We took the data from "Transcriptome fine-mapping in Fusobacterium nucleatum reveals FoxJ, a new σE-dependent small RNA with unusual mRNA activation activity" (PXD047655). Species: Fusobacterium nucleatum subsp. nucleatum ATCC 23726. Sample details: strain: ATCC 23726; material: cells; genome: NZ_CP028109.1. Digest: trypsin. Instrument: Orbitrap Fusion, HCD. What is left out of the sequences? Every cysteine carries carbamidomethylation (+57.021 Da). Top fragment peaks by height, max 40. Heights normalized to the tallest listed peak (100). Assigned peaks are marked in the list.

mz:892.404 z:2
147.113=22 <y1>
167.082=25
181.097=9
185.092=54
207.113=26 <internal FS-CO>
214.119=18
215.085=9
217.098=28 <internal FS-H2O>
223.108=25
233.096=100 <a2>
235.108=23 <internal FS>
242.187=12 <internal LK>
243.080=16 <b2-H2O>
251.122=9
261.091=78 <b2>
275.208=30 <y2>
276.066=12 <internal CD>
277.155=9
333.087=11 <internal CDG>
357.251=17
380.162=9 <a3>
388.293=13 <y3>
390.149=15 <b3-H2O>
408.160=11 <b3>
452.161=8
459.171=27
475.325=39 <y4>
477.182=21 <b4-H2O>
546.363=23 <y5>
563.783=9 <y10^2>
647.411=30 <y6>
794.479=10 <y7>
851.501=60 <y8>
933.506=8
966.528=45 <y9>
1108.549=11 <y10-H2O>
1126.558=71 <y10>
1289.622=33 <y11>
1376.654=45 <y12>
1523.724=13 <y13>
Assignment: EMFSYCDGFTASLKK
Assignment confidence: 0.99
Modifications: only the fixed ones
Chemical formula: C79H118N18O25S2
Explained intensity: 79%
Backbone bonds with an ion: 13 of 14
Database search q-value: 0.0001
Protein: Beta-eliminating lyase (tnaA, D5RF17)
Protein's organism: Fusobacterium nucleatum
Observed mass: 1782.793 Da
Residues whose order the peaks leave open: E1-M2